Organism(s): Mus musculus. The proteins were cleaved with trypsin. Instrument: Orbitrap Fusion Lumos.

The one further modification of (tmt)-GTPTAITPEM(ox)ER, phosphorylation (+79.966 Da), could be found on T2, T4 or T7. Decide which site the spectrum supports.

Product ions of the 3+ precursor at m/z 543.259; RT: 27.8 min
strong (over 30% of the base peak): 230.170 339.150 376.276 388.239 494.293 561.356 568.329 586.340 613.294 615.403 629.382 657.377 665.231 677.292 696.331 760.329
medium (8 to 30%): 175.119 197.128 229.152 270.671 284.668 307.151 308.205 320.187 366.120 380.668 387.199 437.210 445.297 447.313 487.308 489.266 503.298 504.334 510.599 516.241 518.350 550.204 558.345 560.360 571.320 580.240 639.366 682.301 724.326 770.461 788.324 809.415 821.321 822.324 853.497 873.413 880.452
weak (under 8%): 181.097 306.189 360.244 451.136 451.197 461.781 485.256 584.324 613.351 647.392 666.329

Result: site T7, (tmt)-GTPTAIT(ph)PEM(ox)ER. b4 at 586.340, b5 at 657.377 and b6 at 770.461 will fit T7 but will not fit T4. The modification must be on T7, not on T2, to fit b2 at 388.239, b4 at 586.340 and b5 at 657.377.

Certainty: 0.99
Peak labels: 657.377 b5, 388.239 b2, 586.340 b4, 677.292 y5, 613.294 y5-CH4SO, 760.329 y6-H3PO4, 568.329 b4-H2O, 230.170 cleaved tag, 629.382 a5, 339.150 y5++, 510.599 precursor-H3PO4+++, 853.497 b7-H3PO4, 175.119 y1, 580.240 y4, 380.668 y6-H3PO4++, 516.241 y4-CH4SO, 639.366 b5-H2O, 770.461 b6, 307.151 y5-CH4SO++, 558.345 a4, 387.199 y3-CH4SO, 873.413 y7-H3PO4, 437.210 y7-H3PO4++, 451.197 y3, 360.244 a2